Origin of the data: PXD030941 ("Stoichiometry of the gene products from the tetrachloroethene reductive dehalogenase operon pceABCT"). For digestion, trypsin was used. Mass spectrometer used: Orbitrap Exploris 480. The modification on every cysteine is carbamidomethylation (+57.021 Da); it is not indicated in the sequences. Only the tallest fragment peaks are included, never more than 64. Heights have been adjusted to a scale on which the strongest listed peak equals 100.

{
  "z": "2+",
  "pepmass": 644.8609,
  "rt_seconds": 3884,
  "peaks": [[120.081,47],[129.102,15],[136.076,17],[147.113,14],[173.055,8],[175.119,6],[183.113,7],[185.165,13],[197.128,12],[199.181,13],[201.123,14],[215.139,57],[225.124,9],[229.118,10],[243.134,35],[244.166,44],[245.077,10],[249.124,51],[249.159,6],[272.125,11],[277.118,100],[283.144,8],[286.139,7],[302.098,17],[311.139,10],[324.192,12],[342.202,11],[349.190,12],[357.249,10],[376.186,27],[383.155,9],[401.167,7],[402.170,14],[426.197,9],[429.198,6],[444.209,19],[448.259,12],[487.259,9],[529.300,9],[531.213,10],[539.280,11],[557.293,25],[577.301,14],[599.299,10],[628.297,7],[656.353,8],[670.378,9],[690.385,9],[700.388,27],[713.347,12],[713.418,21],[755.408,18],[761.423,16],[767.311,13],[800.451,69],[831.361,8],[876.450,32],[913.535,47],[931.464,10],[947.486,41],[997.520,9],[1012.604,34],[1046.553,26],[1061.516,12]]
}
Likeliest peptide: FEVLSGGELLPK 0.99
Elemental formula: C60H97N13O18; Precursor mass error: -0.2 ppm; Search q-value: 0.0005; Neutral mass: 1287.707 Da; Order not fixed by the main ion series: F1-E2, G6-L9
Peak annotations:
  120.081 immonium F
  129.102 y1-18
  147.113 y1
  244.166 y2
  249.124 a2
  277.118 b2
  324.192 internal-EVL-18
  342.202 internal-EVL
  357.249 y3
  376.186 b3
  713.418 y7
  800.451 y8
  913.535 y9
  1012.604 y10